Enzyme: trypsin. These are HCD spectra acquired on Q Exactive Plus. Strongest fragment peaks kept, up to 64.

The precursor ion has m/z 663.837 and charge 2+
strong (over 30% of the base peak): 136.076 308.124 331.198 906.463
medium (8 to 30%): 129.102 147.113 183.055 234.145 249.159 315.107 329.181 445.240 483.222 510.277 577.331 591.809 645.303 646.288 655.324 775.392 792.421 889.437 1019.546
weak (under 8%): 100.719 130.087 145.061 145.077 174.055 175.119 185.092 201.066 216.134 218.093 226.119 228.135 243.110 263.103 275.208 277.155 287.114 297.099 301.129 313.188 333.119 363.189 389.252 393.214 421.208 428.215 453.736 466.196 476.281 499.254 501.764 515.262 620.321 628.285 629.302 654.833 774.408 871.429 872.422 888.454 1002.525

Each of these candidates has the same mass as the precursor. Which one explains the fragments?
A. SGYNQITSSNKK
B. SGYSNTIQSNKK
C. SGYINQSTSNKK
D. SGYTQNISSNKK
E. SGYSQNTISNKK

Candidate C. Ion types: b and y; matched: 10 for A, 10 for B, 15 for C, 10 for D and 10 for E.

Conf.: high, 99%
Explained peaks:
129.102,y1-H2O+
130.087,y1-NH3+
136.076,Y immonium
145.061,b2+
147.113,y1+
228.135,int. IN
243.110,int. NQ
249.159,int. YI-CO
275.208,y2+
277.155,int. YI
308.124,b3+
389.252,y3+
393.214,a4+
421.208,b4+
453.736,y8++
476.281,y4+
501.764,y9-NH3++
510.277,y9++
577.331,y5+
591.809,y10++
620.321,y11++
645.303,b6-H2O+
646.288,b6-NH3+
654.833,parent-H2O++
655.324,parent-NH3++
774.408,y7-H2O+
775.392,y7-NH3+
792.421,y7+
888.454,y8-H2O+
889.437,y8-NH3+
906.463,y8+
1002.525,y9-NH3+
1019.546,y9+